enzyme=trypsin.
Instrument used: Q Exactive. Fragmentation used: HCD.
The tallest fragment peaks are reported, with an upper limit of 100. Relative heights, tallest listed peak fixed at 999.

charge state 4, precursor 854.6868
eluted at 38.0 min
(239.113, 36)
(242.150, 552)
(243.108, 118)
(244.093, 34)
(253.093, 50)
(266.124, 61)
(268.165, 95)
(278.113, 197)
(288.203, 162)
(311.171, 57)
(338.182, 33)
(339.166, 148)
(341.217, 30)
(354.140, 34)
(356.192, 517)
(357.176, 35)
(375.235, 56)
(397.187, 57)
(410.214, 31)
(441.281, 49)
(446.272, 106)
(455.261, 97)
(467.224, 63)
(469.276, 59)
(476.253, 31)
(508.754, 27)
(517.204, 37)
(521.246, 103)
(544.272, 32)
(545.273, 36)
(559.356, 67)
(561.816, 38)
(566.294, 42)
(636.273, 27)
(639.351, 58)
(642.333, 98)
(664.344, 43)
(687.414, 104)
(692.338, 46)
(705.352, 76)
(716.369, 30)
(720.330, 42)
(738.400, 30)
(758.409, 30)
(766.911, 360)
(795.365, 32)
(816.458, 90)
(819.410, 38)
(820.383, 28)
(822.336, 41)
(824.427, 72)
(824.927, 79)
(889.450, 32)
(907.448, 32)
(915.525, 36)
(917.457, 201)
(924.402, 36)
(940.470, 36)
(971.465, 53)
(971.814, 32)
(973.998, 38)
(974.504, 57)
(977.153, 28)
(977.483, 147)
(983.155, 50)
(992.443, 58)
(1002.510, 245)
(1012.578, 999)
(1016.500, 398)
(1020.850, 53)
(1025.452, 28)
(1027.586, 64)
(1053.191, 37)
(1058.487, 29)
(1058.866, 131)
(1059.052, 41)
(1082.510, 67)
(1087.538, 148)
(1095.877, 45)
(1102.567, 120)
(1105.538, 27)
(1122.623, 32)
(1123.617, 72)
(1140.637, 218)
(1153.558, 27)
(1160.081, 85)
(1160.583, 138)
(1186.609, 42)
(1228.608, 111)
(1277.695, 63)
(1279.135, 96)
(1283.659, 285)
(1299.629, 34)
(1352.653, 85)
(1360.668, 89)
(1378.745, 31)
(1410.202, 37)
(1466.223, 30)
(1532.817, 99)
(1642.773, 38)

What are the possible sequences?
IQNIQVYTHDSIGLGEDGPTHQPVEQIASLR
Certainty: 99%

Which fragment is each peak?
288.203 = y2, 375.235 = y3, 446.272 = y4, 559.356 = y5, 687.414 = y6, 816.458 = y7, 915.525 = y8, 1012.578 = y9, 1140.637 = y10, 1277.695 = y11, 639.351 = y11++, 1378.745 = y12, 738.400 = y13++, 1532.817 = y14, 766.911 = y14++, 824.427 = y15++, 917.457 = y17++, 973.998 = y18++, 1002.510 = y19++, 1059.052 = y20++, 1102.567 = y21++, 1160.081 = y22++, 1228.608 = y23++, 819.410 = y23+++, 1279.135 = y24++, 1360.668 = y25++, 907.448 = y25+++, 1410.202 = y26++, 940.470 = y26+++, 983.155 = y27+++, 1020.850 = y28+++, 1058.866 = y29+++, 242.150 = b2, 356.192 = b3, 469.276 = b4, 1299.629 = b11, 1122.623 = y10-H2O, 1123.617 = y10-NH3, 561.816 = y10-H2O++, 338.182 = b3-H2O, 339.166 = b3-NH3, 441.281 = a4, 239.113 = internal-TH, 243.108 = internal-QN, 253.093 = internal-HD, 266.124 = internal-HQ, 341.217 = internal-IQV, 354.140 = internal-THD, 357.176 = internal-VEQ, 455.261 = internal-NIQV, 517.204 = internal-YTHD, 824.927 = y15++ 13C, 974.504 = y18++ 13C, 1160.583 = y22++ 13C

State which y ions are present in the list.
y2, y3, y4, y5, y6, y7, y8, y9, y10, y11, y12, y13, y14, y15, y17, y18, y19, y20, y21, y22, y23, y24, y25, y26, y27, y28 and y29.

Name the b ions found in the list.
b2, b3, b4 and b11.